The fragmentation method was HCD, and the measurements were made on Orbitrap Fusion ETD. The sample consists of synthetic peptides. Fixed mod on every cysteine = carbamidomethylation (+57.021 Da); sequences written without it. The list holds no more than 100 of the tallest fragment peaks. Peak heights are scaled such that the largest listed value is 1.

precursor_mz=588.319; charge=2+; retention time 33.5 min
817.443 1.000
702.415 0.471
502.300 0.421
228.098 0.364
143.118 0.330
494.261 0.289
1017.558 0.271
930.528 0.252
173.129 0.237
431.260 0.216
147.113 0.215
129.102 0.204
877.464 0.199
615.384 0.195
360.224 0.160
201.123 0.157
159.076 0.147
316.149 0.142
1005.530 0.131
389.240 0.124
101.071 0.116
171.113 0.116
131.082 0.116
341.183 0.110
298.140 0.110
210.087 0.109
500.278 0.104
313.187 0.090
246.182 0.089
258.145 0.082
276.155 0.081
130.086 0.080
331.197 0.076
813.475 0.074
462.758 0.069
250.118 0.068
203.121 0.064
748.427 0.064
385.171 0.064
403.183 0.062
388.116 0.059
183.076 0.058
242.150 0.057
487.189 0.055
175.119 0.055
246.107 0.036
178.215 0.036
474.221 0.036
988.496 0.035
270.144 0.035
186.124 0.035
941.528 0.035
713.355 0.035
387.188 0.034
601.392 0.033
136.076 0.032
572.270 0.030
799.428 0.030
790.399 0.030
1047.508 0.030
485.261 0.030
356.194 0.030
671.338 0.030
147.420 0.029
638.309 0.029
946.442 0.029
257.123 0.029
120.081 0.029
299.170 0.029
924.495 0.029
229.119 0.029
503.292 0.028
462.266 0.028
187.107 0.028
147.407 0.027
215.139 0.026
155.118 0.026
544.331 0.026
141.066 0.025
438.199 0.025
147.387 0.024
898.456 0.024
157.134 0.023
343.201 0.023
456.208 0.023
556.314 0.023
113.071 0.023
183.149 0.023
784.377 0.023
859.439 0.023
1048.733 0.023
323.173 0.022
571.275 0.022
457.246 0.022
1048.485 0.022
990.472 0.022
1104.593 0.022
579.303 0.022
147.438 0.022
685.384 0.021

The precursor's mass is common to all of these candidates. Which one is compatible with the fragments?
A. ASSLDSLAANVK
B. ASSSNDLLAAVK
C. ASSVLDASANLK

The answer is A.

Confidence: high, 99%
Peaks accounted for: y1-H2O (129.102); y1-NH3 (130.086); a2 (131.082); b2-H2O (141.066); y1 (147.113); b2 (159.076); int. SL-CO (173.129); int. SL (201.123); b3-H2O (228.098); int. LD (229.119); b3 (246.107); y2 (246.182); int. AAN (257.123); int. SLD-H2O (298.140); int. SLD (316.149); b4-H2O (341.183); y3-NH3 (343.201); int. AANV (356.194); y3 (360.224); int. DSLA (387.188); int. SSLD (403.183); y4 (431.260); b5-H2O (456.208); b5 (474.221); y10-H2O++ (500.278); y5 (502.300); y6 (615.384); y7-NH3 (685.384); y7 (702.415); y8-H2O (799.428); y8 (817.443); y9 (930.528); y10 (1017.558); y11 (1104.593)